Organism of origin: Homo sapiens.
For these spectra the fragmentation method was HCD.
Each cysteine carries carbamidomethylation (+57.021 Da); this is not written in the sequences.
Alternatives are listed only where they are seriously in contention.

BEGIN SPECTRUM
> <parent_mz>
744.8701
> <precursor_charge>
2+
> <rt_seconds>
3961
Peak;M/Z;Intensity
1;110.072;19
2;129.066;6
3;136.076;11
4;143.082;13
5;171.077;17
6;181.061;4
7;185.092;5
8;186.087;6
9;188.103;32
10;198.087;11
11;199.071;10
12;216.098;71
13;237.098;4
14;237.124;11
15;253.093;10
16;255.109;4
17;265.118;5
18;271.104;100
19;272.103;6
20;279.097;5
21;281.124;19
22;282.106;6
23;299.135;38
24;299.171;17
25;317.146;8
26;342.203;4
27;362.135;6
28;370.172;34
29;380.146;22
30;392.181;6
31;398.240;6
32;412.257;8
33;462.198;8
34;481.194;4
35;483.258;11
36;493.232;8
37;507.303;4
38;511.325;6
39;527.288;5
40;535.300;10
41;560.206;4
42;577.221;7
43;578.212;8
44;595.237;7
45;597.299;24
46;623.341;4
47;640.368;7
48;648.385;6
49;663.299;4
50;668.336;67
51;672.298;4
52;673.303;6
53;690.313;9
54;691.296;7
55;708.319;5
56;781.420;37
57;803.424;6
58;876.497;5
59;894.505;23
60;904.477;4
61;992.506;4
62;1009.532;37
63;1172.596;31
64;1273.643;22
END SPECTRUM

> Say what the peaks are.
y2 = 271.104, b2 = 216.098, y6 = 668.336, b3-H2O = 299.135, y7 = 781.420, y9 = 1009.532, y3 = 370.172, a2 = 188.103, y10 = 1172.596, y5 = 597.299, y8 = 894.505, TYD internal = 380.146, y11 = 1273.643, imm. H = 110.072, IAN internal = 299.171, TY-CO internal = 237.124, y4 = 483.258, imm. Y = 136.076, b2-H2O = 198.087, y2-H2O = 253.093, b2-NH3 = 199.071, b6-H2O = 690.313, LIAN internal = 412.257, b5-NH3 = 578.212, b3 = 317.146, b4-H2O = 462.198, TYDL internal = 493.232, b6-NH3 = 691.296, b5 = 595.237, b5-H2O = 577.221, YDL internal = 392.181, ANIV internal = 398.240, TYD-H2O internal = 362.135, AN internal = 186.087, y8-H2O = 876.497, YD internal = 279.097, TY internal = 265.118, b6 = 708.319, TTYD internal = 481.194, y9-NH3 = 992.506, DLI internal = 342.203

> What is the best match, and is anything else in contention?
1. NTTYDLIANIVHD 99%

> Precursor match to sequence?
By calculation the m/z is 744.8701, which means an error of 0.0 ppm.